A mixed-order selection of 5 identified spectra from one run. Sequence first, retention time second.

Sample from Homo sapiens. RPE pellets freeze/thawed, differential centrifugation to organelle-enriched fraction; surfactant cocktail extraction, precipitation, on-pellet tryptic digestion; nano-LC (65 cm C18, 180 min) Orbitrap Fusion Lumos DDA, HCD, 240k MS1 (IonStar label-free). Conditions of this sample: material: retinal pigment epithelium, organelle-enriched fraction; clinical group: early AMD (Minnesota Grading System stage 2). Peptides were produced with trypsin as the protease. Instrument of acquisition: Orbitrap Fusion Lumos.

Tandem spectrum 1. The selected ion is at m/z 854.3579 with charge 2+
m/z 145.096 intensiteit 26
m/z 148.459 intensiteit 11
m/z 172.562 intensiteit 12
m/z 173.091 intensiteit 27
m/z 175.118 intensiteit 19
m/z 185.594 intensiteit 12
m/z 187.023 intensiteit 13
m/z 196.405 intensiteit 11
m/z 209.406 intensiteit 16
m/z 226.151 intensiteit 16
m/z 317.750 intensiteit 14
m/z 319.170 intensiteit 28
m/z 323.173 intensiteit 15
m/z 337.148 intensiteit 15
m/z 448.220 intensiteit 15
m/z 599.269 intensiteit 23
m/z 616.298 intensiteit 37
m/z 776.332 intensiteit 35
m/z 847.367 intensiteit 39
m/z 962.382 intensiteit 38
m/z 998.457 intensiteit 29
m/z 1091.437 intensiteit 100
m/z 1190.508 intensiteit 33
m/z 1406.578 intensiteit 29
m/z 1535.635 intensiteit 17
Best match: TAEDTVEDAC[Carbamidomethyl]PAEGSR (prob. 99%)
Peaks accounted for:
a2	145.096
b2	173.091
y1	175.118
y3	319.170
b6-H2O	599.269
y6	616.298
y7	776.332
y8	847.367
y9	962.382
y10	1091.437
y11	1190.508
y13	1406.578
y14	1535.635
RT: 26.7 min

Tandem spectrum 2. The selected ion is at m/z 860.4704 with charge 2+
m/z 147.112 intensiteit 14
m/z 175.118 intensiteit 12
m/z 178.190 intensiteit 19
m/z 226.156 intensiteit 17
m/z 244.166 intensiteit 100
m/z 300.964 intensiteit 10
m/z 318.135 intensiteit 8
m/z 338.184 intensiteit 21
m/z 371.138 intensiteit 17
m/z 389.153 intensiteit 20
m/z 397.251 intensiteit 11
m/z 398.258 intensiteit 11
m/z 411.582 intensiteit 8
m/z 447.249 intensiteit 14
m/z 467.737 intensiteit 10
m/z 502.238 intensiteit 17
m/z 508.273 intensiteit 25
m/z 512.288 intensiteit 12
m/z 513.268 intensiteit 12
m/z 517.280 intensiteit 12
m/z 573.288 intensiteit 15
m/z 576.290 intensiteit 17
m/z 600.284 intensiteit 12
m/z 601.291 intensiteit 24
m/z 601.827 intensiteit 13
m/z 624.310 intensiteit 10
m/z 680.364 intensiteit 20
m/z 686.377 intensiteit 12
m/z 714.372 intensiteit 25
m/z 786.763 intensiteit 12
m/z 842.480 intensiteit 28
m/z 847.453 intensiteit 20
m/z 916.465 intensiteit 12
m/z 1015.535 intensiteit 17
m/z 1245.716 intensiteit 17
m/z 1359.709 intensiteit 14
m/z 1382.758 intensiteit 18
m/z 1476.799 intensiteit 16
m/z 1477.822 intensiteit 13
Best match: LSHHTSALSVVSSAVPK (prob. 99%)
Peaks accounted for:
y1	147.112
y2-H2O	226.156
y2	244.166
b3	338.184
y4-NH3	397.251
b9++	467.737
b10-H2O++	508.273
b10++	517.280
b5	576.290
b14-H2O++	680.364
b8	847.453
b9-H2O	916.465
b10-H2O	1015.535
y13	1245.716
b14-H2O	1359.709
y14	1382.758
b15	1476.799
RT: 43.8 min

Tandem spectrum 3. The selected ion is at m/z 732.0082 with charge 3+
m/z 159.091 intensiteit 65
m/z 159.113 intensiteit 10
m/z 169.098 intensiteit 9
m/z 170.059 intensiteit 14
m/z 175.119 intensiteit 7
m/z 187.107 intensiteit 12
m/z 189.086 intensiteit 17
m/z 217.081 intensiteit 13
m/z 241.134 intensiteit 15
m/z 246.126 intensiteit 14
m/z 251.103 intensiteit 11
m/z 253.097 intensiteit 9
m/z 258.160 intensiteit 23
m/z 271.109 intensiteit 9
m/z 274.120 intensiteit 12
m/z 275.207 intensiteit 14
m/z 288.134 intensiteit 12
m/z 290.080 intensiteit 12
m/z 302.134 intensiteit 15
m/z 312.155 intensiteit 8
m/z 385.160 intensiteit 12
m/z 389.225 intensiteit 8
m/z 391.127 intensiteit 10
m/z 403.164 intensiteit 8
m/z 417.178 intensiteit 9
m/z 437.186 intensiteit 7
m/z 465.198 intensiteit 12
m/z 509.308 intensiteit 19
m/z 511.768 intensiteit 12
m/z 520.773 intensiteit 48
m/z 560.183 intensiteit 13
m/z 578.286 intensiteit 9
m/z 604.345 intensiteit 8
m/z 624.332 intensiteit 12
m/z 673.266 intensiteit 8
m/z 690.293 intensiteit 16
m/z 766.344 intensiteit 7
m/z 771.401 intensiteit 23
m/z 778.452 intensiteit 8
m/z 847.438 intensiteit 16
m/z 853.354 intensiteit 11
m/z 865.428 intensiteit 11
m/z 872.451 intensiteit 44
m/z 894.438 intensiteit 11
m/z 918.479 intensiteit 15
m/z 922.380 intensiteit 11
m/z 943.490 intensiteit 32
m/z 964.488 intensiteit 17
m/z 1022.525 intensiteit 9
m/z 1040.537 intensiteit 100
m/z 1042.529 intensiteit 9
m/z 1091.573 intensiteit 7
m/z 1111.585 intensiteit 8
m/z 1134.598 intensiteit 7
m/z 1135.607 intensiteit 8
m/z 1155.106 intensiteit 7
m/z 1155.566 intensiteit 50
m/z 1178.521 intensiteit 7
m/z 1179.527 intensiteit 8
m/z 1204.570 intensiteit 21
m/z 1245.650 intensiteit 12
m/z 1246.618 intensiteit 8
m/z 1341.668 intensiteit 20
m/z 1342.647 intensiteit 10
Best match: WTEC[Carbamidomethyl]LYSVDPATFDAYKK (prob. 99%)
Peaks accounted for:
imm W	159.091
SV-CO internal	159.113
PA internal	169.098
SV internal	187.107
C[Carbamidomethyl]L-CO internal	246.126
YS internal	251.103
C[Carbamidomethyl]L internal	274.120
y2	275.207
b2	288.134
EC[Carbamidomethyl] internal	290.080
SVD internal	302.134
VDP internal	312.155
TEC[Carbamidomethyl] internal	391.127
EC[Carbamidomethyl]L internal	403.164
b3	417.178
C[Carbamidomethyl]LY internal	437.186
YSVD internal	465.198
y4	509.308
y9-H2O++	511.768
y9++	520.773
y10++	578.286
y5	624.332
b5	690.293
y6	771.401
b6	853.354
y7	872.451
b7-H2O	922.380
y8	943.490
y9-H2O	1022.525
y9	1040.537
y10	1155.566
y12	1341.668
RT: 90.8 min

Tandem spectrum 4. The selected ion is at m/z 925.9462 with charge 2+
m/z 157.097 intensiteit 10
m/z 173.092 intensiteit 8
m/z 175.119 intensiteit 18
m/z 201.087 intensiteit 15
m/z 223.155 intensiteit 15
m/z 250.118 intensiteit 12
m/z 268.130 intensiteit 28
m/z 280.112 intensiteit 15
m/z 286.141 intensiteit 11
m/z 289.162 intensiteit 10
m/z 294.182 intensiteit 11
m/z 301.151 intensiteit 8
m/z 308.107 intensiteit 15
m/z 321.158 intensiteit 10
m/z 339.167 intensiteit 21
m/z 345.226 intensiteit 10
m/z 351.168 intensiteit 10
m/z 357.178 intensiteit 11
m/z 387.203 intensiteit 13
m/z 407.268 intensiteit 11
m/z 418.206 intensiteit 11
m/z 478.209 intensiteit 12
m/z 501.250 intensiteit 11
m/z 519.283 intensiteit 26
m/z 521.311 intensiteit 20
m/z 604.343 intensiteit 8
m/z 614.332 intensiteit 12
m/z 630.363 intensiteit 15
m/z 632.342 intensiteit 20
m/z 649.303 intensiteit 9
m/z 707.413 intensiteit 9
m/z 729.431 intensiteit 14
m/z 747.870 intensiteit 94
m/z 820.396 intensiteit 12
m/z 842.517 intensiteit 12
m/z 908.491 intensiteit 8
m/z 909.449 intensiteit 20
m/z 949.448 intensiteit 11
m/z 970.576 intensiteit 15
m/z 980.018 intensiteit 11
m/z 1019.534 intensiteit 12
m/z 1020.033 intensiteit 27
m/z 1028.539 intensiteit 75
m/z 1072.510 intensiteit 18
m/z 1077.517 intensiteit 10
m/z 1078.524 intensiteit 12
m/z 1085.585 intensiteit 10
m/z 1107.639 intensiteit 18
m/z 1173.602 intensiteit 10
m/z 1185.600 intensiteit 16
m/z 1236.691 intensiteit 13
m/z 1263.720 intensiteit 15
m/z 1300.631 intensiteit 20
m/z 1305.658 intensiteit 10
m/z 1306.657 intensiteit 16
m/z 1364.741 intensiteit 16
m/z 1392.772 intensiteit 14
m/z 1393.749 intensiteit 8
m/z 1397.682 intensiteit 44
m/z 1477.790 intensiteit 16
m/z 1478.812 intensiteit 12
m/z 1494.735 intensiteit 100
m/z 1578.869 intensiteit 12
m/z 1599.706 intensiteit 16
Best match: SPTAPPDLYFQDSGLSR (prob. 99%)
Peaks accounted for:
a2	157.097
y1	175.119
b3-H2O	268.130
b3	286.141
b4-H2O	339.167
b4	357.178
y5	519.283
y13++	747.870
y8	909.449
y9	1072.510
y10	1185.600
y11	1300.631
y12	1397.682
y13	1494.735
RT: 83.4 min

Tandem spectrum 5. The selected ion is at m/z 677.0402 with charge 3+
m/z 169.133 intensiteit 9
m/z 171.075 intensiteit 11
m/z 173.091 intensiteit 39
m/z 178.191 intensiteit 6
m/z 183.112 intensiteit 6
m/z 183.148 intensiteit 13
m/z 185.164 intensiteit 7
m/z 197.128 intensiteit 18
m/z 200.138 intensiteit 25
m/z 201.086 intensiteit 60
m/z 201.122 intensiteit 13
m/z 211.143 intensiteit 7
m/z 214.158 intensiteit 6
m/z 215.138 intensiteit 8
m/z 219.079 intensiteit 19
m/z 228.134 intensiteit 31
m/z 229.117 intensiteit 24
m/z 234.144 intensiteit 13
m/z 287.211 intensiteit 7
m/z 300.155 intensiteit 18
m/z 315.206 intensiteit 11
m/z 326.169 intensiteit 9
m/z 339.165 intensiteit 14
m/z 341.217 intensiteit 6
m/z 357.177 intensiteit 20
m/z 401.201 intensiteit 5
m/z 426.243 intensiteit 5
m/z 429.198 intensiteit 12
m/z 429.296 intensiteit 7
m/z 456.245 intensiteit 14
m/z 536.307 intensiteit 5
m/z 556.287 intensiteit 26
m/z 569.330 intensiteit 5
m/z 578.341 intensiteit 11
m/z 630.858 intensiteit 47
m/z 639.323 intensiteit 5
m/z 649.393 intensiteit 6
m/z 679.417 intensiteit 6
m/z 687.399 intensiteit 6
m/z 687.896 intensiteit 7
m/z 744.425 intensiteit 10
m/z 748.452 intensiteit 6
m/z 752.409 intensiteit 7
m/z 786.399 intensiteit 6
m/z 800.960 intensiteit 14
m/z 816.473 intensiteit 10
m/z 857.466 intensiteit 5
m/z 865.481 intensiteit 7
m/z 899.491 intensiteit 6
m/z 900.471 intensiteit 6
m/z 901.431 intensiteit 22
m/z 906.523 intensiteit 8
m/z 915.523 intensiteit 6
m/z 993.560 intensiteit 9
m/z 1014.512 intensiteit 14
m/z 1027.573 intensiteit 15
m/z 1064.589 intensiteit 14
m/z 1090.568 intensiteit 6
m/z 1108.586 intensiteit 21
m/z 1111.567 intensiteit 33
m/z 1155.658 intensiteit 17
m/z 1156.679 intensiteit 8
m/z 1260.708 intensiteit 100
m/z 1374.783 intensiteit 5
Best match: AEVEINIPVTFHGLFKKS (prob. 99%)
Peaks accounted for:
PV-CO internal	169.133
a2	173.091
VT-H2O internal	183.112
IP-CO internal	183.148
PV internal	197.128
IN-CO internal	200.138
b2	201.086
VT internal	201.122
IP internal	211.143
IN internal	228.134
EV internal	229.117
y2	234.144
b3	300.155
EIN-H2O internal	339.165
INI internal	341.217
EIN internal	357.177
a4	401.201
b4	429.198
VEIN internal	456.245
y11++	630.858
PVTFHG internal	639.323
y6	679.417
y12++	687.399
y12++ isotope	687.896
y13++	744.425
y14++	800.960
y7	816.473
y15++	865.481
y9	1064.589
y11	1260.708
Probable second peptide in the scan: DMDSGTVLFEIK (2+), giving y4 536.307, y5 649.393, y8 906.523, y9 993.560, y10 1108.586
RT: 105.8 min